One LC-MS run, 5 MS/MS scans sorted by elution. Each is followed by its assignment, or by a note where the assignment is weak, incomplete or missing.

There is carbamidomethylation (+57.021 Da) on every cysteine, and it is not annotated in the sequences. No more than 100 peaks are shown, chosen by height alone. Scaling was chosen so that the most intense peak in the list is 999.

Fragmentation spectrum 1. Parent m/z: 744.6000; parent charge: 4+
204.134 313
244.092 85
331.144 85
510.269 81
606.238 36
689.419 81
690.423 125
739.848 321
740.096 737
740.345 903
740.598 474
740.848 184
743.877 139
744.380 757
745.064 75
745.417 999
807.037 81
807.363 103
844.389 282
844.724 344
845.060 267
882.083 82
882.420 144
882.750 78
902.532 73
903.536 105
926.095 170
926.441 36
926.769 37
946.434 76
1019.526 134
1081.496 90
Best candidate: QAMIIEQHYQRPMDIEWAKDGDDGK picked at isotope +1 [uncertain]
Neutral mass: 2974.371 Da (M+1 peak)
Peak assignments: y2 at 204.134 | b3 at 331.144 | y6 at 606.238 | parent-H2O⁴⁺ at 739.848 | parent-NH3⁴⁺ at 740.096 | parent-NH3⁴⁺+i at 740.345 | parent-NH3⁴⁺+2i at 740.598 | parent-NH3⁴⁺+3i at 740.848 | y21³⁺ at 844.389 | y21³⁺+i at 844.724 | y21³⁺+2i at 845.060 | y22³⁺ at 882.083 | y22³⁺+i at 882.420 | y22³⁺+2i at 882.750

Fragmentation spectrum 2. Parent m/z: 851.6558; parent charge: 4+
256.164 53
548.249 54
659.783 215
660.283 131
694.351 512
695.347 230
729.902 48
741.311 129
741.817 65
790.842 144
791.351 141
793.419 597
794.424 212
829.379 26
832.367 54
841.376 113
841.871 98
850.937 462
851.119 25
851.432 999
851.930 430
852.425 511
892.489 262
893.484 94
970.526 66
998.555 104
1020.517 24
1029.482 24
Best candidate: CKSGDHYWVNAYVTPIFDNNQVVGFESVR picked at isotope +2 [favoured]
Neutral mass: 3402.594 Da (M+2 peak)
Peak assignments: int. VVG at 256.164 | b11²⁺ at 659.783 | b11²⁺+i at 660.283 | y6 at 694.351 | b12²⁺ at 741.311 | b12²⁺+i at 741.817 | b13²⁺ at 790.842 | y7 at 793.419 | y7+i at 794.424 | b14-H2O²⁺ at 832.367 | b14²⁺ at 841.376 | b14²⁺+i at 841.871 | y8 at 892.489 | y8+i at 893.484

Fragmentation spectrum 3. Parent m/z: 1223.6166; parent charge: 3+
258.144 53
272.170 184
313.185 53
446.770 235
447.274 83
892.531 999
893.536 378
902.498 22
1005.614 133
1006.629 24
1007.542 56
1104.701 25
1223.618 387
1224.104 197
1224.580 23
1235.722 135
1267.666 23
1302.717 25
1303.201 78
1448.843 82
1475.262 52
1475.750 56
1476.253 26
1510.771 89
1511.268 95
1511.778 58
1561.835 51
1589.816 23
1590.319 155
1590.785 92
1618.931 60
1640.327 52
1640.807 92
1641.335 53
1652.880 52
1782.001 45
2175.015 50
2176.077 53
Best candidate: LSGMTGTADTEAFEFQSIYGLNVMVIPPNKPLAR picked at isotope +1 [probable]
Chemical formula: C164H259N41O50S2
Cleavages seen: 13 of 33
Neutral mass: 3667.828 Da (M+1 peak)
Peak assignments: b3 at 258.144 | y8²⁺ at 446.770 | y8²⁺+i at 447.274 | y8 at 892.531 | y8+i at 893.536 | y9 at 1005.614 | y10 at 1104.701 | y11 at 1235.722 | y23²⁺ at 1302.717 | y13 at 1448.843 | y26²⁺ at 1475.262 | y27²⁺ at 1510.771 | y27²⁺+i at 1511.268 | y27²⁺+2i at 1511.778 | y29²⁺ at 1589.816 | y29²⁺+i at 1590.319 | y15 at 1618.931 | y30²⁺ at 1640.327 | y16 at 1782.001

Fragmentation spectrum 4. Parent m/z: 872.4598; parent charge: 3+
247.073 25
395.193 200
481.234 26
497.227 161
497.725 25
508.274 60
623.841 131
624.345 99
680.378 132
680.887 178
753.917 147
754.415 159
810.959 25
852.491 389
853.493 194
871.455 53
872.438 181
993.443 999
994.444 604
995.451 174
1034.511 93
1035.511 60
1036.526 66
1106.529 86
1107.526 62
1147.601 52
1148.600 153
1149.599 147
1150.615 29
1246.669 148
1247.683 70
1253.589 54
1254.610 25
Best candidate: GDLSRPLLPPAELFLPVEDCFAR picked at isotope +3 [uncertain]
Neutral mass: 2614.358 Da (M+3 peak)
Peak assignments: int. PPAE at 395.193 | y8²⁺ at 497.227 | y8²⁺+i at 497.725 | int. PPAEL at 508.274 | b12²⁺ at 623.841 | b12²⁺+i at 624.345 | b13²⁺ at 680.378 | b14²⁺ at 753.917 | b14²⁺+i at 754.415 | b8 at 852.491 | b8+i at 853.493 | parent³⁺ at 871.455 | y8 at 993.443 | y8+i at 994.444 | y8+2i at 995.451 | y9 at 1106.529 | y9+i at 1107.526 | b12 at 1246.669 | b12+i at 1247.683 | y10 at 1253.589

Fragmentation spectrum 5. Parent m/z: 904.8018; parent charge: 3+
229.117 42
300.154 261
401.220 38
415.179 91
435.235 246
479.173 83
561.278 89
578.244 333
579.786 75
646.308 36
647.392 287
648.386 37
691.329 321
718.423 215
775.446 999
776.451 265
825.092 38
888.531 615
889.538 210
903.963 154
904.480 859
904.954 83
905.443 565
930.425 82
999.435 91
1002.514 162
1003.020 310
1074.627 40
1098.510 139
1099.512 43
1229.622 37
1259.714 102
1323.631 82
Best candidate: YDAEVIPGVCSM[Oxidation]LGGASVLGAPLVYR picked at isotope +2 [probable]
Chemical formula: C120H192N30O37S2
Cleavages seen: 9 of 25
Neutral mass: 2711.384 Da (M+2 peak)
Peak assignments: int. EV at 229.117 | int. AEV at 300.154 | int. DAEV at 415.179 | b4 at 479.173 | b5 at 578.244 | y5 at 647.392 | b6 at 691.329 | y6 at 718.423 | y7 at 775.446 | y7+i at 776.451 | y8 at 888.531 | y8+i at 889.538 | y10 at 1074.627 | y13 at 1259.714

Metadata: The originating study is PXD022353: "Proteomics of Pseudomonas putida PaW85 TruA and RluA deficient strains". The sample under study is from Pseudomonas putida KT2440. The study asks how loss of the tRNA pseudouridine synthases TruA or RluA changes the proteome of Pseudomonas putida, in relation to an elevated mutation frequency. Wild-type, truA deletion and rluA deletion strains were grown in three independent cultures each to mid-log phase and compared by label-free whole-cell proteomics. The sample: strain: PaW85 (KT2440 isogenic); material: whole cells; genotype: truA deletion; medium: M9 glucose + casamino acids; time: mid-log phase. Proteins were digested with trypsin. Measured on LTQ Orbitrap XL.